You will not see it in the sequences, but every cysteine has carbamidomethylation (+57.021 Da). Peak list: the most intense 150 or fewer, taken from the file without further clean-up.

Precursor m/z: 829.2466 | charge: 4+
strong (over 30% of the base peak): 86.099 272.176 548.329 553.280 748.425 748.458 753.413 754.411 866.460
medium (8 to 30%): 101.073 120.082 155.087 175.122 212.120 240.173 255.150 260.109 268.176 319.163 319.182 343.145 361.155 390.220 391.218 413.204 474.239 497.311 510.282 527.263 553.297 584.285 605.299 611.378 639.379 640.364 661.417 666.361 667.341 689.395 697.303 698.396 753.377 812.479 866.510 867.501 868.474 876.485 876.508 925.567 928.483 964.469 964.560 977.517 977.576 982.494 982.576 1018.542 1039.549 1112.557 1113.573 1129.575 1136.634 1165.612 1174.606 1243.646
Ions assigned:
175.122 → y(1) +R
319.182 → y(4)^2+ +YIW
982.576 → b(7)
548.329 → b(8)^2+ +L
876.485 → y(7)-18
964.560 → b(7)-18
86.099 → imm(L/I)
120.082 → imm(F)
Suggested sequence: AWRWLLRLQLALFVNSLLLIGSLYIWR (prob. 45%)
Neutral mass: 3312.957 Da

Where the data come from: The material is from Homo sapiens. For digestion, trypsin was used. Spectrometer: TripleTOF 5600.